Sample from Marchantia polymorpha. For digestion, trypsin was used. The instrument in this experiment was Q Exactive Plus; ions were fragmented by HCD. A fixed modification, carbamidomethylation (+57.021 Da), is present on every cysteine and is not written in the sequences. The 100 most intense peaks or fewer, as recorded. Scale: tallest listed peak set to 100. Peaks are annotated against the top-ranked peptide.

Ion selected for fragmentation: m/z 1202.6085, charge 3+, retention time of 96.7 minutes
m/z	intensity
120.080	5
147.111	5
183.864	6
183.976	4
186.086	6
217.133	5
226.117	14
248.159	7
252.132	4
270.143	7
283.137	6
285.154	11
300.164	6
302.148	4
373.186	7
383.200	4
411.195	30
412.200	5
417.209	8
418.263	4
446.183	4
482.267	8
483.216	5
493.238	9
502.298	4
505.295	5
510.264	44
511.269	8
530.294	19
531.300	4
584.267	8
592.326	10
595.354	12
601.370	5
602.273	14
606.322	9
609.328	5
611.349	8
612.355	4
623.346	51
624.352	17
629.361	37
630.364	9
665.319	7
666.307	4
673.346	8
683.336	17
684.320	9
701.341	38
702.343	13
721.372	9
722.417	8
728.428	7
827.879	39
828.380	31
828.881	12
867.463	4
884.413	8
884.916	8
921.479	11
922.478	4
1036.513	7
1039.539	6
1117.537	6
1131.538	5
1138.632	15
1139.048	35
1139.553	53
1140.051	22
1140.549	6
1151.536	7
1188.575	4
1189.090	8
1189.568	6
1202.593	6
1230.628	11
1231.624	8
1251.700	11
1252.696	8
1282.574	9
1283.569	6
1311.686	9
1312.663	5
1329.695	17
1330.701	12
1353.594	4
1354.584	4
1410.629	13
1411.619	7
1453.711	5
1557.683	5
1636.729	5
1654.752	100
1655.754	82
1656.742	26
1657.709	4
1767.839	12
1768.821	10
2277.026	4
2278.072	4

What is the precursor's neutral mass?
From (m/z − 1.00728) × 3 we get 3604.804 Da.

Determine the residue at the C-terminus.
It is lysine (K).

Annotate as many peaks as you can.
ion	m/z
y(16)+	1654.75
y(16)+ 13C	1655.75
y(22)++ 13C	1139.55
int. PQGQVI	623.35
int. PQGQV	510.26
y(16)++	827.88
b(7)+	701.34
int. PATFLV	629.36
y(22)++	1139.05
y(16)++ 13C	828.38
int. PQGQ	411.20
y(22)++ 13C2	1140.05
int. PATFL	530.29
b(13)+	1329.70
b(7)-H2O+	683.34
int. PQGQVI 13C	624.35
b(6)+	602.27
int. PQ	226.12
y(14)+	1410.63
b(7)+ 13C	702.34
y(16)++ 13C2	828.88
y(17)+	1767.84
b(13)+ 13C	1330.70
int. QGV	285.15
b(12)+	1230.63
y(9)+	921.48
y(6)+	592.33
int. PATFLV 13C	630.36
y(12)+	1282.57
y(7)+	721.37
b(7)-NH3+	684.32
b(13)-H2O+	1311.69
y(17)++	884.41
b(12)+ 13C	1231.62
b(6)-H2O+	584.27
int. PATF	417.21
int. PQGQV 13C	511.27
a(7)+	673.35
y(17)++ 13C	884.92
y(11)+	1151.54
int. PFGA	373.19
y(2)+	248.16
y(10)+	1036.51
b(3)-H2O+	270.14
int. QG	186.09
int. PQG	283.14
prec+++	1202.59
y(12)+ 13C	1283.57
b(11)+	1117.54
y(22)++ 13C3	1140.55
y(16)-H2O+	1636.73
imm(F)	120.08
b(13)-NH3+	1312.66
y(1)+	147.11
y(15)+	1557.68
int. PQGQ 13C	412.20
y(5)+	505.30
int. PFG	302.15
y(4)+	418.26
int. TSEQ	446.18
y(23)++	1188.58
int. PATFL 13C	531.30
y(9)+ 13C	922.48

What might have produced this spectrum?
VTSEQGVPATFLVPQGQVIPFGAMDDSIESSGLTK
Certainty: high, 99%
Not ruled out: nothing close